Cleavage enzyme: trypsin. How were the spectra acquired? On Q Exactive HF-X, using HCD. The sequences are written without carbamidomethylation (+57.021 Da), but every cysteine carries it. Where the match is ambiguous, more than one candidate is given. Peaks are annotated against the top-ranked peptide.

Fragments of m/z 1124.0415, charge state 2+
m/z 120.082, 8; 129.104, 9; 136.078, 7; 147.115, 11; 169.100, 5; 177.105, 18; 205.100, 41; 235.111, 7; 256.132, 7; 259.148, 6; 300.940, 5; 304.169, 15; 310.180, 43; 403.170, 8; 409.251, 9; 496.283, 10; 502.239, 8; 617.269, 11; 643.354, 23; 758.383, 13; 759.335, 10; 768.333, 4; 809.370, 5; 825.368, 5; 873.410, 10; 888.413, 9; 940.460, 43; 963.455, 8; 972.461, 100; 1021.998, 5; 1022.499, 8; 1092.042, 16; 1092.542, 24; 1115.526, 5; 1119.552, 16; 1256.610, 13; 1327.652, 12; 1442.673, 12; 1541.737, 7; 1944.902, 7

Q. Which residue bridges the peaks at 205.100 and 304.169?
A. That is a gap of 99.069, so it matches valine (V) (residue mass 99.068).

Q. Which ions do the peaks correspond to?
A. 147.12 is y1 | 310.18 is y2 | 409.25 is y3 | 496.28 is y4 | 643.35 is y5 | 758.38 is y6 | 873.41 is y7 | 1119.55 is y9 | 1256.61 is y10 | 1327.65 is y11 | 1442.67 is y12 | 1541.74 is y13 | 888.41 is y15++ | 972.46 is y17++ | 1022.00 is y18++ | 205.10 is b2 | 304.17 is b3 | 129.10 is y1-H2O | 940.46 is y17-CH4SO++ | 963.46 is y17-H2O++ | 177.11 is a2 | 1092.04 is precursor-CH4SO++ | 1115.53 is precursor-NH3++ | 169.10 is int(PA) | 235.11 is int(FS) | 256.13 is int(PAS) | 403.17 is int(PASM(+15.99)) | 502.24 is int(PASM(+15.99)V) | 617.27 is int(PASM(+15.99)VD) | 120.08 is immonium F | 136.08 is immonium Y | 1022.50 is y18++ isotope | 1092.54 is precursor-CH4SO++ isotope

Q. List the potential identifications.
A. GFVPASM(+15.99)VDAHFVDDFSVYK
ID confidence: firm, 99%